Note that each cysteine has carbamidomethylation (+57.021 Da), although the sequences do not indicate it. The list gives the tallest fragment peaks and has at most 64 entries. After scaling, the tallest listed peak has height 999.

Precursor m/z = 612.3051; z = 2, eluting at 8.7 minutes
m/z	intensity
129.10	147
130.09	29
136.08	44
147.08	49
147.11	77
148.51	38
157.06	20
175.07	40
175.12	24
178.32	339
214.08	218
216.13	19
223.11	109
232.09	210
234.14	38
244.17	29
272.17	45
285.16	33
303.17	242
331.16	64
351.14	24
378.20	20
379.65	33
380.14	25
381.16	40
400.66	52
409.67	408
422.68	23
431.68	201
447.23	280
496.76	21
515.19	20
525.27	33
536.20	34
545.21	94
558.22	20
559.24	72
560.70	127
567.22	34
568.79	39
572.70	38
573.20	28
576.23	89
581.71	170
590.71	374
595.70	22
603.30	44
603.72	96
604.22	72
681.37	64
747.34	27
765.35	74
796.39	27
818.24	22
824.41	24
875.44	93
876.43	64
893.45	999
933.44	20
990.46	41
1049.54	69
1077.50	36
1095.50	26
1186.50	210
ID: PSGVSDRFSGSK
ID confidence: 0.90
Could also be: none
Chemical formula: C51H82N16O19; Calculated mass: 1222.5942 Da; Backbone bonds with an ion: 7 of 11; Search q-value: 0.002; Protein's organism: Homo sapiens
Assignments:
129.10	147	y1-H2O
130.09	29	y1-NH3
136.08	44	unassigned
147.08	49	unassigned
147.11	77	y1
148.51	38	unassigned
157.06	20	unassigned
175.07	40	unassigned
175.12	24	unassigned
178.32	339	unassigned
214.08	218	unassigned
216.13	19	y2-H2O
223.11	109	unassigned
232.09	210	unassigned
234.14	38	y2
244.17	29	unassigned
272.17	45	unassigned
285.16	33	unassigned
303.17	242	unassigned
331.16	64	unassigned
351.14	24	unassigned
378.20	20	y4
379.65	33	unassigned
380.14	25	unassigned
381.16	40	unassigned
400.66	52	unassigned
409.67	408	unassigned
422.68	23	unassigned
431.68	201	unassigned
447.23	280	unassigned
496.76	21	unassigned
515.19	20	unassigned
525.27	33	y5
536.20	34	unassigned
545.21	94	unassigned
558.22	20	unassigned
559.24	72	unassigned
560.70	127	unassigned
567.22	34	unassigned
568.79	39	unassigned
572.70	38	unassigned
573.20	28	unassigned
576.23	89	unassigned
581.71	170	unassigned
590.71	374	unassigned
595.70	22	unassigned
603.30	44	p-H2O^2
603.72	96	unassigned
604.22	72	unassigned
681.37	64	y6
747.34	27	unassigned
765.35	74	unassigned
796.39	27	y7
818.24	22	unassigned
824.41	24	unassigned
875.44	93	unassigned
876.43	64	unassigned
893.45	999	unassigned
933.44	20	b9
990.46	41	b10
1049.54	69	unassigned
1077.50	36	b11
1095.50	26	unassigned
1186.50	210	unassigned

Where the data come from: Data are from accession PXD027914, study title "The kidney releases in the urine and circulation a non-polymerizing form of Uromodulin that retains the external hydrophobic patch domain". Organism(s): Homo sapiens. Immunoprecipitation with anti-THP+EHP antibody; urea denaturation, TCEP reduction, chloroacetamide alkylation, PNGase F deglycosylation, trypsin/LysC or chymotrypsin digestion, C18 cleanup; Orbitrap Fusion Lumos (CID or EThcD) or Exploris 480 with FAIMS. Conditions of this sample: method: Orbitrap Fusion Lumos, trypsin digest, EThcD. Enzyme used for proteolysis: trypsin. Ions fragmented via HCD.